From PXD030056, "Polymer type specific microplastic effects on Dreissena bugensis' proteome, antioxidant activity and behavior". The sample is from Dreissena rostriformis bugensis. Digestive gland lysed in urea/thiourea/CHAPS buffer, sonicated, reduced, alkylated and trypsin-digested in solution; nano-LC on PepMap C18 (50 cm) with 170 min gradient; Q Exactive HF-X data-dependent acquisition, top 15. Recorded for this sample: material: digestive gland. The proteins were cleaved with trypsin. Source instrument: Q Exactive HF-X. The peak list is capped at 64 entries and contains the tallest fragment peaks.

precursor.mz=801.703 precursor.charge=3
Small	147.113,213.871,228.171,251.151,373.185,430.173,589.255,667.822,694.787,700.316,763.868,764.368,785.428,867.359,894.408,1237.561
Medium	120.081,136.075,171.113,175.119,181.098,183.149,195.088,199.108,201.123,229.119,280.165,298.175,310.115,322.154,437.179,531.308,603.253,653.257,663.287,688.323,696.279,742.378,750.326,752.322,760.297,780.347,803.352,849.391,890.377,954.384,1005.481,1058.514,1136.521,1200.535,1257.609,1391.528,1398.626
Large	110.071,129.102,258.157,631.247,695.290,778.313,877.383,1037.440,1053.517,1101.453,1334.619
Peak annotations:
| m/z | ion |
|---|---|
| 175.119 | y1 +R |
| 322.154 | y2 +M(+15.99) |
| 437.179 | y3 +D |
| 653.257 | y5 +TD |
| 752.322 | y6 +V |
| 867.359 | y7 +D |
| 954.384 | y8 +S |
| 1101.453 | y9 +F |
| 1200.535 | y10 +V |
| 1398.626 | y12 +PT |
| 763.868 | y13++ +K |
| 195.088 | b2 +HG |
| 310.115 | b3 +D |
| 631.247 | b6 +TGY |
| 778.313 | b7 +F |
| 877.383 | b8 +V |
| 1005.481 | b9 +K |
| 258.157 | y2-CH4SO |
| 373.185 | y3-CH4SO |
| 589.255 | y5-CH4SO |
| 688.323 | y6-CH4SO |
| 803.352 | y7-CH4SO |
| 1136.521 | y10-CH4SO |
| 1334.619 | y12-CH4SO |
| 760.297 | b7-H2O |
| 603.253 | a6 |
| 750.326 | a7 |
| 849.391 | a8 |
| 171.113 | int. PT-CO |
| 181.098 | int. PT-H2O |
| 199.108 | int. PT |
| 201.123 | int. TV |
| 228.171 | int. VK |
| 280.165 | int. PTV-H2O |
| 298.175 | int. PTV |
| 110.071 | immonium H |
| 120.081 | immonium F |
| 136.075 | immonium Y |
| 764.368 | y13++ isotope |
Peptide matches:
1. HGDTGYFVKPTVFSDVTDDM(+15.99)R 0.99
Modifications: oxidation on M20; Formula: C105H155N27O36S; Monoisotopic mass: 2402.0849 Da; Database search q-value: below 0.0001; Protein: Omega-crystallin (DPMN_137936, A0A9D4G6D6); Location: 366-386; Neutral mass: 2402.087 Da; Order not fixed by the main ion series: H1-G2, T4-Y6, P10-T11, T17-D18